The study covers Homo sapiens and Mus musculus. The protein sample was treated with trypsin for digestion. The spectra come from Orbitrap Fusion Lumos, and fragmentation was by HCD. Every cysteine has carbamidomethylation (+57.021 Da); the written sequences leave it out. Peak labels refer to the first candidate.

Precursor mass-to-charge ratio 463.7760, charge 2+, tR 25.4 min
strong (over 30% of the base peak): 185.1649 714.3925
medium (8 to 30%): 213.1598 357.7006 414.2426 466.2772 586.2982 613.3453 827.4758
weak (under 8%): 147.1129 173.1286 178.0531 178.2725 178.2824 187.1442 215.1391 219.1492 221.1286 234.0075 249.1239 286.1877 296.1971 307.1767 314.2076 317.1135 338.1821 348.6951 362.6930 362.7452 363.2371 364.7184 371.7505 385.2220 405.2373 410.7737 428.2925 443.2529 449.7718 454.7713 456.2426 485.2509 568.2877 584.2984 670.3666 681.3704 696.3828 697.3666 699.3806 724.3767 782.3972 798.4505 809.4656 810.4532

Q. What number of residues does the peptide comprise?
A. It has 7 residues.

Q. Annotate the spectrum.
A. y1 +K = 147.1129; y3 +YR = 466.2772; y4 +F = 613.3453; y4++ = 307.1767; y5 +T = 714.3925; y5++ = 357.7006; y6 +L = 827.4758; y6++ = 414.2426; b2 +VL = 213.1598; b3 +T = 314.2076; y2-NH3 = 286.1877; y5-H2O = 696.3828; y5-NH3 = 697.3666; y5-H2O++ = 348.6951; y6-H2O = 809.4656; y6-NH3 = 810.4532; y6-H2O++ = 405.2373; b3-H2O = 296.1971; a2 = 185.1649; prec-H2O++ = 454.7713; int(LT-CO) = 187.1442; int(LT) = 215.1391; int(TF-CO) = 221.1286; int(TF) = 249.1239; int(TFYR) = 568.2877

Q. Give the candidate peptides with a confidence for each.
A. VLTFYRK [almost certain, 99%]

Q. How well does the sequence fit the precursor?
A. The calculated value is m/z 463.7765, and the resulting error is -1.2 ppm.

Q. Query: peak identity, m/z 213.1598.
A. Ion: b2. m/z: 213.1598. Corresponds to the first 2 residues (VL), charge 1+.

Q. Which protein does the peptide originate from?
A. Heat shock 70 kDa protein 4 (HSPA4, P34932, Homo sapiens), residues 431 to 437 (not unique: other genes encoding it, 1).

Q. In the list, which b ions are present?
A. b2 and b3.